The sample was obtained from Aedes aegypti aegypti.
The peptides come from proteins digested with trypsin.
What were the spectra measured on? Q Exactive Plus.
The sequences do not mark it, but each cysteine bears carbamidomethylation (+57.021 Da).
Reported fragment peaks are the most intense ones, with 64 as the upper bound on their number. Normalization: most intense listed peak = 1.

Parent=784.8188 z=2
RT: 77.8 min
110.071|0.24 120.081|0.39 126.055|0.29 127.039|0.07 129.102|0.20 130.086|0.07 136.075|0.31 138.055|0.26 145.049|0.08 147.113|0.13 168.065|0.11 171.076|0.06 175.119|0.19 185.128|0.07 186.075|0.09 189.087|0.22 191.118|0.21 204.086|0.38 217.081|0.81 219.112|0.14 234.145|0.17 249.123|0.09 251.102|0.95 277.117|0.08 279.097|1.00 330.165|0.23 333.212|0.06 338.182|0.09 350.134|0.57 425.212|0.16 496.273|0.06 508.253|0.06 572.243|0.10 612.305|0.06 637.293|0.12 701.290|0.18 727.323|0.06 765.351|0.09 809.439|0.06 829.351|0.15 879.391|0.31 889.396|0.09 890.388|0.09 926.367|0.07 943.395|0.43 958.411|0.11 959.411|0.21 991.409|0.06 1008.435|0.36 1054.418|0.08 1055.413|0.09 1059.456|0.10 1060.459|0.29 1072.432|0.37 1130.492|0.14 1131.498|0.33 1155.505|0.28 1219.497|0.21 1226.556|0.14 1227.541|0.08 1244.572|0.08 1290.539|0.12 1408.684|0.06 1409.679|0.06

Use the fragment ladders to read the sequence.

The precursor is at m/z 784.8188, its charge is 2+, and its neutral mass is 1567.623 Da.

y series, C-terminal end first, starting from the mass of water plus a proton (19.018):
y1 175.119: +156.101 = R
y2 338.182: +163.063 = Y
y3 425.212: +87.030 = S
y4 572.243: +147.031 = M(+15.99)
y5 701.290: +129.047 = E
y6 829.351: +128.061 = Q
y7 943.395: +114.044 = N
y8 1072.432: +129.037 = E
y9 1219.497: +147.065 = F
y10 1290.539: +71.042 = A
From the final y ion to the full peptide (MH+): 278.09 = maybe D + Y, or F + M, or M + M(+15.99); order not shown

Reading the b ions from the N-terminus, with a proton (1.007) as the start:
b2 279.097: +278.090 = maybe D + Y, or F + M, or M + M(+15.99); order not shown
b3 350.134: +71.037 = A

What the steps support is {278.090}AFENQEM[Oxidation]SYR; they leave the rest open.

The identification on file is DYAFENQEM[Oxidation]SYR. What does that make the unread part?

DY accounts for the 278.090 gap (calc. 278.090).
The peptide's calculated mass is 1567.625 Da.

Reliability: confident
Annotated peaks:
175.119,y1
338.182,y2
425.212,y3
572.243,y4
701.290,y5
829.351,y6
943.395,y7
1072.432,y8
1219.497,y9
1290.539,y10
279.097,b2
350.134,b3
508.253,y4-CH4SO
637.293,y5-CH4SO
765.351,y6-CH4SO
879.391,y7-CH4SO
926.367,y7-NH3
1008.435,y8-CH4SO
1054.418,y8-H2O
1055.413,y8-NH3
1155.505,y9-CH4SO
251.102,a2
191.118,int AF-CO
219.112,int AF
249.123,int FE-CO
277.117,int FE
120.081,Imm-F
136.075,Imm-Y